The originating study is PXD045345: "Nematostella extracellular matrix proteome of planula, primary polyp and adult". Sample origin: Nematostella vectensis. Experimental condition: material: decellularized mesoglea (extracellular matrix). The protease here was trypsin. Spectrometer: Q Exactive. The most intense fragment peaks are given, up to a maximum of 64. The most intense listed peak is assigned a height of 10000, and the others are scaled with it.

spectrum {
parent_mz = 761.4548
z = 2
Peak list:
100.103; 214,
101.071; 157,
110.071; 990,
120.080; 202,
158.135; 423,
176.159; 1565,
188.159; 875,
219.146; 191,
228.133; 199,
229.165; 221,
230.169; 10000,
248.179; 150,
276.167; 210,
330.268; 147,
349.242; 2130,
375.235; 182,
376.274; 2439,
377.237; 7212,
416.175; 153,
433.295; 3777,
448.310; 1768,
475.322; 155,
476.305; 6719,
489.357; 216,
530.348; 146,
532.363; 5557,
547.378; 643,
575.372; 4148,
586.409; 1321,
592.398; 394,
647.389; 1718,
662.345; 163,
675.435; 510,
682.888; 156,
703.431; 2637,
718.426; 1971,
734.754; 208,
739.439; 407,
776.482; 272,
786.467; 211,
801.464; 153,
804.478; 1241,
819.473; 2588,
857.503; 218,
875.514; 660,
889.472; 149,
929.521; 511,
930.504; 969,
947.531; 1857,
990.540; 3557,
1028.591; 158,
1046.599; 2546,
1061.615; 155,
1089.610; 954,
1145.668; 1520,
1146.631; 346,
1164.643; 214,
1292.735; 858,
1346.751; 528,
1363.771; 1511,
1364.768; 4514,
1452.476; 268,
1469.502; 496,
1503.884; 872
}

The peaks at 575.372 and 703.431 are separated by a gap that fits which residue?
Subtraction gives 128.059, which matches the residue mass of glutamine (Q) (128.059).

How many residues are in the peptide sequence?
It has 10 residues.

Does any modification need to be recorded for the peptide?
Yes. Reportable: a TMT 6/10/11-plex tag on the N-terminus and a TMT 6/10/11-plex tag on K10.

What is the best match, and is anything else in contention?
[+229.1629]-FVVQTADVGK[+229.1629]
Chance of being right: 0.99

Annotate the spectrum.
[(230.169, "whole tag"), (377.237, "b1"), (476.305, "b2"), (532.363, "y3"), (575.372, "b3"), (433.295, "y2"), (990.540, "b7"), (703.431, "b4"), (819.473, "y6"), (1046.599, "y8"), (376.274, "y1"), (349.242, "a1"), (718.426, "y5"), (947.531, "y7"), (448.310, "a2"), (647.389, "y4"), (1145.668, "y9"), (804.478, "b5"), (930.504, "y7-NH3"), (1089.610, "b8"), (875.514, "b6"), (547.378, "a3"), (929.521, "y7-H2O"), (675.435, "a4"), (1146.631, "b9"), (776.482, "a5"), (857.503, "b6-H2O"), (786.467, "b5-H2O"), (120.080, "F immonium"), (228.133, "VQ internal"), (1028.591, "y8-H2O"), (101.071, "Q immonium"), (1061.615, "a8"), (416.175, "QTAD internal"), (801.464, "y6-H2O")]